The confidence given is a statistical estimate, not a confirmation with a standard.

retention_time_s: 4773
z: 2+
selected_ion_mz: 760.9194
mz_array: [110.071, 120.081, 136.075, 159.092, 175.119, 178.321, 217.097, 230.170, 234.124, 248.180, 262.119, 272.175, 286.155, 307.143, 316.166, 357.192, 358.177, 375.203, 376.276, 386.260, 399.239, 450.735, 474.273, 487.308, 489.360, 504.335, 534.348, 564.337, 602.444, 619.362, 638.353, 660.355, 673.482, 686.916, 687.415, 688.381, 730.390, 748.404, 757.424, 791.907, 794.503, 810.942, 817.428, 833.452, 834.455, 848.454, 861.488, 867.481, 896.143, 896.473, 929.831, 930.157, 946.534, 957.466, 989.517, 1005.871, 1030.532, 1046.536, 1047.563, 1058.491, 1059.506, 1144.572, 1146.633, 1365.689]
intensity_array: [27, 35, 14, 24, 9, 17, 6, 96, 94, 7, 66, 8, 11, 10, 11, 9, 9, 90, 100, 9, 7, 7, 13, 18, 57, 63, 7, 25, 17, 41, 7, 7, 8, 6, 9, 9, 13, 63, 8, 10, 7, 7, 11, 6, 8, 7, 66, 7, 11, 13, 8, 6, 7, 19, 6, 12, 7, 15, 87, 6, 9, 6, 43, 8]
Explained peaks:
  376.276 y1+ +K[TMT6plex]
  504.335 y2+ +Q
  619.362 y3+ +D
  748.404 y4+ +E
  861.488 y5+ +L
  1047.563 y6+ +W
  1146.633 y7+ +V
  262.119 b2+ +NF
  375.203 b3+ +I
  474.273 b4+ +V
  660.355 b5+ +W
  487.308 y2-NH3+
  730.390 y4-H2O+
  1030.532 y6-NH3+
  357.192 b3-H2O+
  358.177 b3-NH3+
  234.124 a2+
  286.155 VW internal
  399.239 IVW internal
  120.081 Imm-F
  159.092 Imm-W
  230.170 cleaved tag
Peptide call: NFIVWLEDQK[TMT6plex]
Chance of being right: 99%
Molecular formula: C69[13C]4H110N15[15N]O19
Theoretical neutral mass: 1519.8238 Da
Precursor error: +0.3 ppm
Share of listed intensity explained: 68%
Protein match: RNA transcription, translation and transport factor protein (RTRAF, Q9Y224)
Protein's organism: Homo sapiens
Measured neutral mass: 1519.824 Da

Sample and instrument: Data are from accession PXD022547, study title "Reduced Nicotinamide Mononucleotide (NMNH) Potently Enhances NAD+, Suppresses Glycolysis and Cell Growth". The analysed material came from Homo sapiens. Conditions of this sample: material: cultured cells. Enzyme: trypsin. Fragment spectra were generated by HCD and measured on Orbitrap Fusion Lumos.